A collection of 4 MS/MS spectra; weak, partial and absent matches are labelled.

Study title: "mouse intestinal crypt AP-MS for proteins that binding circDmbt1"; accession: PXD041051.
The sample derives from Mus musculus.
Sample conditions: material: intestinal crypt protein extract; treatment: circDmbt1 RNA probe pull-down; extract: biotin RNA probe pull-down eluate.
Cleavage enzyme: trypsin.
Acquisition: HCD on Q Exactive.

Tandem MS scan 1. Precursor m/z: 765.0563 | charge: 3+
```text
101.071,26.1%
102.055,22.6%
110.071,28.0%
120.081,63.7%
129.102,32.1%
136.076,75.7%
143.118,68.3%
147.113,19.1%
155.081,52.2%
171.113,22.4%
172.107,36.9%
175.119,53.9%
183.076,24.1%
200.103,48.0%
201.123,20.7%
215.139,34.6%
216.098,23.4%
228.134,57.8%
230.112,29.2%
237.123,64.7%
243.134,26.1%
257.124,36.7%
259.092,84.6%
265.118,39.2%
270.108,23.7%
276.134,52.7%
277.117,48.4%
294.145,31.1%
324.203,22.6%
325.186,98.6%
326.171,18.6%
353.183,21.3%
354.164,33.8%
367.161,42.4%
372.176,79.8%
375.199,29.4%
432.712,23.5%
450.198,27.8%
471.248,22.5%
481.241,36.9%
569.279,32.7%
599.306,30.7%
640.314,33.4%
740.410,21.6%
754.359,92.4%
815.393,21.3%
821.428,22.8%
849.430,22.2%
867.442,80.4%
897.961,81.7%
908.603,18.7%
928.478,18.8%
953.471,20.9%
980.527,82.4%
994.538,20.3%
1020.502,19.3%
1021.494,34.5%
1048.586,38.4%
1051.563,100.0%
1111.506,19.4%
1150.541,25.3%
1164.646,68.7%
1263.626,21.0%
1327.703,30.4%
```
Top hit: QAGIEPGPDTYLALLNAH[Carbamidomethyl]AER (good, 90%)
Molecular formula: C100H157N29O33 | Precursor error: -1.2 ppm | Intensity explained: 62%
Assignments:
```text
101.071,26.1% = a(1)
102.055,22.6% = E immonium
110.071,28.0% = H immonium
120.081,63.7% = ?
129.102,32.1% = ?
136.076,75.7% = Y immonium
143.118,68.3% = int GI-CO
147.113,19.1% = ?
155.081,52.2% = int PG
171.113,22.4% = int GI
172.107,36.9% = a(2)
175.119,53.9% = y(1)
183.076,24.1% = b(2)-NH3
200.103,48.0% = b(2)
201.123,20.7% = ?
215.139,34.6% = int IE-CO
216.098,23.4% = ?
228.134,57.8% = int LN
230.112,29.2% = ?
237.123,64.7% = int TY-CO
243.134,26.1% = int IE
257.124,36.7% = b(3)
259.092,84.6% = ?
265.118,39.2% = int TY
270.108,23.7% = int GPD
276.134,52.7% = y(4)-H2O++
277.117,48.4% = ?
294.145,31.1% = ?
324.203,22.6% = ?
325.186,98.6% = ?
326.171,18.6% = ?
353.183,21.3% = b(4)-NH3
354.164,33.8% = ?
367.161,42.4% = int PGPD
372.176,79.8% = ?
375.199,29.4% = y(3)
432.712,23.5% = ?
450.198,27.8% = ?
471.248,22.5% = ?
481.241,36.9% = b(5)-H2O
569.279,32.7% = y(4)
599.306,30.7% = ?
640.314,33.4% = y(5)
740.410,21.6% = ?
754.359,92.4% = y(6)
815.393,21.3% = ?
821.428,22.8% = ?
849.430,22.2% = y(15)++
867.442,80.4% = y(7)
897.961,81.7% = y(16)++
908.603,18.7% = ?
928.478,18.8% = ?
953.471,20.9% = y(17)-H2O++
980.527,82.4% = y(8)
994.538,20.3% = ?
1020.502,19.3% = ?
1021.494,34.5% = ?
1048.586,38.4% = ?
1051.563,100.0% = y(9)
1111.506,19.4% = b(11)-H2O
1150.541,25.3% = ?
1164.646,68.7% = y(10)
1263.626,21.0% = ?
1327.703,30.4% = y(11)
```

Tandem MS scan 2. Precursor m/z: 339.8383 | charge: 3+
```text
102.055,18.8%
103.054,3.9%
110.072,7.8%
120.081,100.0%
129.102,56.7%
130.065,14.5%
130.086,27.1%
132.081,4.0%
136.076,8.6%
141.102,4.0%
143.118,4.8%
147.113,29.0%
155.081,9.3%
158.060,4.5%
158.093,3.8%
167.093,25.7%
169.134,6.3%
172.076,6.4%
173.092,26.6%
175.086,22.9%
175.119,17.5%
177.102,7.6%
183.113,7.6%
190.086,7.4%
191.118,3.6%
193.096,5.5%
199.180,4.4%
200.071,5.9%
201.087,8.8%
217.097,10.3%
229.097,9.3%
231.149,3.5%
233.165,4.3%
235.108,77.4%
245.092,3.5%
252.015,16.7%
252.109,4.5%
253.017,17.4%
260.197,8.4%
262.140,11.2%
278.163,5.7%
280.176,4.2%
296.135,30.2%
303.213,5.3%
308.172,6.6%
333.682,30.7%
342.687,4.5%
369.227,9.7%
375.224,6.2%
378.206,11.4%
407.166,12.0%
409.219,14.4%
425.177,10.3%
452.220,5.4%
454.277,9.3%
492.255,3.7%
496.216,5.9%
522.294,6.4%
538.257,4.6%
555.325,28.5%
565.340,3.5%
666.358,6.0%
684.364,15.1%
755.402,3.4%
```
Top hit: DFAETH[Carbamidomethyl]IK (good, 90%)
Molecular formula: C45H68N12O15 | Precursor error: +0.4 ppm | Intensity explained: 65%
Assignments:
```text
102.055,18.8% = E immonium
103.054,3.9% = ?
110.072,7.8% = H immonium
120.081,100.0% = F immonium
129.102,56.7% = y(1)-H2O
130.065,14.5% = ?
130.086,27.1% = y(1)-NH3
132.081,4.0% = ?
136.076,8.6% = ?
141.102,4.0% = ?
143.118,4.8% = ?
147.113,29.0% = y(1)
155.081,9.3% = ?
158.060,4.5% = ?
158.093,3.8% = ?
167.093,25.7% = ?
169.134,6.3% = ?
172.076,6.4% = ?
173.092,26.6% = int AE-CO
175.086,22.9% = ?
175.119,17.5% = ?
177.102,7.6% = ?
183.113,7.6% = ?
190.086,7.4% = ?
191.118,3.6% = ?
193.096,5.5% = ?
199.180,4.4% = ?
200.071,5.9% = ?
201.087,8.8% = int AE
217.097,10.3% = ?
229.097,9.3% = ?
231.149,3.5% = ?
233.165,4.3% = ?
235.108,77.4% = a(2)
245.092,3.5% = b(2)-H2O
252.015,16.7% = ?
252.109,4.5% = ?
253.017,17.4% = ?
260.197,8.4% = y(2)
262.140,11.2% = ?
278.163,5.7% = y(4)++
280.176,4.2% = int H[Carbamidomethyl]I-CO
296.135,30.2% = int TH[Carbamidomethyl]
303.213,5.3% = ?
308.172,6.6% = int H[Carbamidomethyl]I
333.682,30.7% = y(5)-H2O++
342.687,4.5% = y(5)++
369.227,9.7% = ?
375.224,6.2% = ?
378.206,11.4% = y(6)++
407.166,12.0% = int ETH[Carbamidomethyl]-H2O
409.219,14.4% = int TH[Carbamidomethyl]I
425.177,10.3% = int ETH[Carbamidomethyl]
452.220,5.4% = ?
454.277,9.3% = y(3)
492.255,3.7% = ?
496.216,5.9% = int AETH[Carbamidomethyl]
522.294,6.4% = ?
538.257,4.6% = ?
555.325,28.5% = y(4)
565.340,3.5% = ?
666.358,6.0% = y(5)-H2O
684.364,15.1% = y(5)
755.402,3.4% = y(6)
```

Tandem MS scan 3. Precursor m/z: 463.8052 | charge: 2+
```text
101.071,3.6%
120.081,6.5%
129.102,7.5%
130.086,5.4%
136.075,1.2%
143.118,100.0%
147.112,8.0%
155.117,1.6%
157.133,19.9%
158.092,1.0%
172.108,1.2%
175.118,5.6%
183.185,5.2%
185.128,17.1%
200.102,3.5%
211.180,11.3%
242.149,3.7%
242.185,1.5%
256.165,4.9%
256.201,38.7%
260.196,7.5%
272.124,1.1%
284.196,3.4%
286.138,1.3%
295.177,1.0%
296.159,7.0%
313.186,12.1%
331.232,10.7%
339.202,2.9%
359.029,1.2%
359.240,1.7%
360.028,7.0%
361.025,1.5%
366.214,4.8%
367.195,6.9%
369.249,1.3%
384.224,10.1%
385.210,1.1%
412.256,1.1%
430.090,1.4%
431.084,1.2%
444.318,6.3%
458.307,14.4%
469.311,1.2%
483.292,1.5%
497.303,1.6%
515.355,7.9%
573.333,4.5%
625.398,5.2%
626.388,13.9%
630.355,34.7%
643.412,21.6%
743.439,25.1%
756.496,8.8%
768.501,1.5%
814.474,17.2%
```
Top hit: [Carbamidomethyl]-LIQALALK (good, 90%)
Molecular formula: C43H79N11O11 | Precursor error: -0.2 ppm | Intensity explained: 64%
Assignments:
```text
101.071,3.6% = Q immonium
120.081,6.5% = ?
129.102,7.5% = y(1)-H2O
130.086,5.4% = y(1)-NH3
136.075,1.2% = ?
143.118,100.0% = a(1)
147.112,8.0% = y(1)
155.117,1.6% = ?
157.133,19.9% = int AL-CO
158.092,1.0% = ?
172.108,1.2% = int QA-CO
175.118,5.6% = ?
183.185,5.2% = ?
185.128,17.1% = int AL
200.102,3.5% = int QA
211.180,11.3% = ?
242.149,3.7% = int IQ
242.185,1.5% = y(2)-H2O
256.165,4.9% = int ALA
256.201,38.7% = a(2)
260.196,7.5% = y(2)
272.124,1.1% = ?
284.196,3.4% = b(2)
286.138,1.3% = ?
295.177,1.0% = ?
296.159,7.0% = ?
313.186,12.1% = int IQA
331.232,10.7% = y(3)
339.202,2.9% = ?
359.029,1.2% = ?
359.240,1.7% = ?
360.028,7.0% = ?
361.025,1.5% = ?
366.214,4.8% = ?
367.195,6.9% = ?
369.249,1.3% = int ALAL
384.224,10.1% = int QALA
385.210,1.1% = ?
412.256,1.1% = b(3)
430.090,1.4% = ?
431.084,1.2% = ?
444.318,6.3% = y(4)
458.307,14.4% = ?
469.311,1.2% = ?
483.292,1.5% = b(4)
497.303,1.6% = ?
515.355,7.9% = y(5)
573.333,4.5% = ?
625.398,5.2% = ?
626.388,13.9% = y(6)-NH3
630.355,34.7% = ?
643.412,21.6% = y(6)
743.439,25.1% = ?
756.496,8.8% = y(7)
768.501,1.5% = ?
814.474,17.2% = ?
```

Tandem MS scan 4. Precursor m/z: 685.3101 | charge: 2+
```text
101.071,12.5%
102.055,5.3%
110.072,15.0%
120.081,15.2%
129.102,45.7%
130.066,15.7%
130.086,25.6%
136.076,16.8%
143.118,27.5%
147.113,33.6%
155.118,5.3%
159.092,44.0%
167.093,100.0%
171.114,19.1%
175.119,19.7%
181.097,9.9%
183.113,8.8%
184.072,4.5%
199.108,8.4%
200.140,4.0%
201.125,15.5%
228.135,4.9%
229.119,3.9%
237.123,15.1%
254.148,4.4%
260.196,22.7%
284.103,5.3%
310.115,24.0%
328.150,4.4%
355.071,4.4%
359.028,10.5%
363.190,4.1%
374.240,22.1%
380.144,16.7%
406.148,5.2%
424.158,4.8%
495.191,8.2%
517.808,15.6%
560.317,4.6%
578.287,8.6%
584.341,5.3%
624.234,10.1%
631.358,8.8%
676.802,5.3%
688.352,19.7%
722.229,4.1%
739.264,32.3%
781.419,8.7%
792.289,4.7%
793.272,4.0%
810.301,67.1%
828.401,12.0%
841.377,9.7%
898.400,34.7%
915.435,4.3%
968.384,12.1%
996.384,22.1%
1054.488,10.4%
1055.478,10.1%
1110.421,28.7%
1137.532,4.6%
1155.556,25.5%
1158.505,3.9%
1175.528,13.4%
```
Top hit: H[Carbamidomethyl]DNAEDAWNLK (fair, 65%) or [Carbamidomethyl]-HDNAEDAWNLK (speculative, 25%)
Assignments under the best match:
```text
101.071,12.5% = ?
102.055,5.3% = E immonium
110.072,15.0% = H immonium
120.081,15.2% = ?
129.102,45.7% = y(1)-H2O
130.066,15.7% = ?
130.086,25.6% = y(1)-NH3
136.076,16.8% = ?
143.118,27.5% = ?
147.113,33.6% = y(1)
155.118,5.3% = ?
159.092,44.0% = W immonium
167.093,100.0% = a(1)
171.114,19.1% = ?
175.119,19.7% = ?
181.097,9.9% = ?
183.113,8.8% = ?
184.072,4.5% = ?
199.108,8.4% = ?
200.140,4.0% = int NL-CO
201.125,15.5% = ?
228.135,4.9% = int NL
229.119,3.9% = ?
237.123,15.1% = ?
254.148,4.4% = ?
260.196,22.7% = y(2)
284.103,5.3% = ?
310.115,24.0% = b(2)
328.150,4.4% = ?
355.071,4.4% = ?
359.028,10.5% = ?
363.190,4.1% = ?
374.240,22.1% = y(3)
380.144,16.7% = ?
406.148,5.2% = b(3)-H2O
424.158,4.8% = b(3)
495.191,8.2% = b(4)
517.808,15.6% = ?
560.317,4.6% = y(4)
578.287,8.6% = ?
584.341,5.3% = ?
624.234,10.1% = b(5)
631.358,8.8% = y(5)
676.802,5.3% = prec-NH3++
688.352,19.7% = ?
722.229,4.1% = b(6)-NH3
739.264,32.3% = b(6)
781.419,8.7% = ?
792.289,4.7% = b(7)-H2O
793.272,4.0% = b(7)-NH3
810.301,67.1% = b(7)
828.401,12.0% = ?
841.377,9.7% = ?
898.400,34.7% = ?
915.435,4.3% = ?
968.384,12.1% = a(8)
996.384,22.1% = b(8)
1054.488,10.4% = ?
1055.478,10.1% = ?
1110.421,28.7% = b(9)
1137.532,4.6% = ?
1155.556,25.5% = ?
1158.505,3.9% = y(10)-NH3
1175.528,13.4% = y(10)
```